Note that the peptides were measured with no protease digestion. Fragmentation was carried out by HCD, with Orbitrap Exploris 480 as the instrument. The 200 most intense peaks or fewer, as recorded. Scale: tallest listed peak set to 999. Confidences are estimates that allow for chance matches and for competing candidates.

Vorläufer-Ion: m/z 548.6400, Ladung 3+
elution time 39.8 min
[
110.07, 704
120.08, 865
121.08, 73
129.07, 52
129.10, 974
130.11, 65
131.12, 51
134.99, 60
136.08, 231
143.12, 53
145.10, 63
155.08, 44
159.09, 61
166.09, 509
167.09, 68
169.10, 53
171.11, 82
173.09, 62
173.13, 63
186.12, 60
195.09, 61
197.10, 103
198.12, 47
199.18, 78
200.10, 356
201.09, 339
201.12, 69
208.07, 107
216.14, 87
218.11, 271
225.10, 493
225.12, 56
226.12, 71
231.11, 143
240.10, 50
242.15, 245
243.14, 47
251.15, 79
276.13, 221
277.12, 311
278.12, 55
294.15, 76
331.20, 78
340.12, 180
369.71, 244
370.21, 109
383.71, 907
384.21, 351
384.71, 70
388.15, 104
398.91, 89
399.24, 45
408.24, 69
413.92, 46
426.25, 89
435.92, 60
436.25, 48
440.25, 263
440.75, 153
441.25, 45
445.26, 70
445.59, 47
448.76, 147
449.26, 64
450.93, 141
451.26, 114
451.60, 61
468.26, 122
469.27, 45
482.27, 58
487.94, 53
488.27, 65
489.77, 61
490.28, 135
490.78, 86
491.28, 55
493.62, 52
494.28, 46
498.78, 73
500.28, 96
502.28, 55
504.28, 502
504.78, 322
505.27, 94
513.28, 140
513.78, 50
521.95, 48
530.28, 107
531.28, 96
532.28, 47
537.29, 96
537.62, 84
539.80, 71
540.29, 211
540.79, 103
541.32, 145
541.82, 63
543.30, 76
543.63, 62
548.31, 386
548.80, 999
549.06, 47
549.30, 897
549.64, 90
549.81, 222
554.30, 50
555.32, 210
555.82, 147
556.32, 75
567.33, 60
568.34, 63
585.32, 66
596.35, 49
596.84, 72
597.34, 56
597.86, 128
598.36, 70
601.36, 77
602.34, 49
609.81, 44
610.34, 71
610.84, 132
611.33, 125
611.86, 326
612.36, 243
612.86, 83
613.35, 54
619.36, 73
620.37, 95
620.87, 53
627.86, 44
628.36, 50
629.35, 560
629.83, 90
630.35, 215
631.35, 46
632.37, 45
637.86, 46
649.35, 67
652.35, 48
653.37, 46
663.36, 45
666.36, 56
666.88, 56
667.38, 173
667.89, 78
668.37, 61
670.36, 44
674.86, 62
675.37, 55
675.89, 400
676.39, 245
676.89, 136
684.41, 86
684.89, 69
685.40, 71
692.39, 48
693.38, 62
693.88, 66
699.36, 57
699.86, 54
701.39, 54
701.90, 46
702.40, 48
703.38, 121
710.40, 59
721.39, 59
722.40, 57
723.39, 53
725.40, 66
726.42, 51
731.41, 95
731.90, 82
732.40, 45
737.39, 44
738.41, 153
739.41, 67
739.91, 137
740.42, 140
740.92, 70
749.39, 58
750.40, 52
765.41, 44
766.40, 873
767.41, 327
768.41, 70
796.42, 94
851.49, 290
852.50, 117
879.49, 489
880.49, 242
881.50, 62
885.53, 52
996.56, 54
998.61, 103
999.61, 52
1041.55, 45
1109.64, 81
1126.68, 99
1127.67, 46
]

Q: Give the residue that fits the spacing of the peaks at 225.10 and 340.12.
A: The separation is 115.02, consistent with aspartate (D) at residue mass 115.03.

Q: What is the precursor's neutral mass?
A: Neutral mass = 3 × (m/z − 1.00728) = 1642.898 Da.

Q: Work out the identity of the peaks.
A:
| m/z | ion |
|---|---|
| 166.09 | y1 |
| 294.15 | y2 |
| 596.35 | y9 2+ |
| 710.40 | y11 2+ |
| 225.10 | b2 |
| 340.12 | b3 |
| 498.78 | b8 2+ |
| 555.32 | b9 2+ |
| 611.86 | b10 2+ |
| 675.89 | b11 2+ |
| 739.91 | b12 2+ |
| 276.13 | y2-H2O |
| 277.12 | y2-NH3 |
| 701.90 | y11-NH3 2+ |
| 489.77 | b8-H2O 2+ |
| 666.88 | b11-H2O 2+ |
| 667.38 | b11-NH3 2+ |
| 731.41 | b12-NH3 2+ |
| 197.10 | a2 |
| 370.21 | int. LQQ |
| 110.07 | immonium H |
| 120.08 | immonium F |
| 121.08 | immonium F M+1 |
| 167.09 | y1 M+1 |
| 278.12 | y2-NH3 M+1 |
| 555.82 | b9 2+ M+1 |
| 556.32 | b9 2+ M+2 |
| 612.36 | b10 2+ M+1 |
| 612.86 | b10 2+ M+2 |
| 676.39 | b11 2+ M+1 |
| 676.89 | b11 2+ M+2 |
| 702.40 | y11-NH3 2+ M+1 |
| 731.90 | b12-NH3 2+ M+1 |
| 732.40 | b12-NH3 2+ M+2 |
| 740.42 | b12 2+ M+1 |
| 740.92 | b12 2+ M+2 |

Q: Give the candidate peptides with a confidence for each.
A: SHDLKRKMILQQF (0.99)
Another precursor seems to contribute: MREIVHIQA, charge 2, m/z 548.80; its peaks: y2 218.11, y3 331.20, y4 468.26, b4 530.28, y5 567.33, b5 629.35, b6 766.40, b7 879.49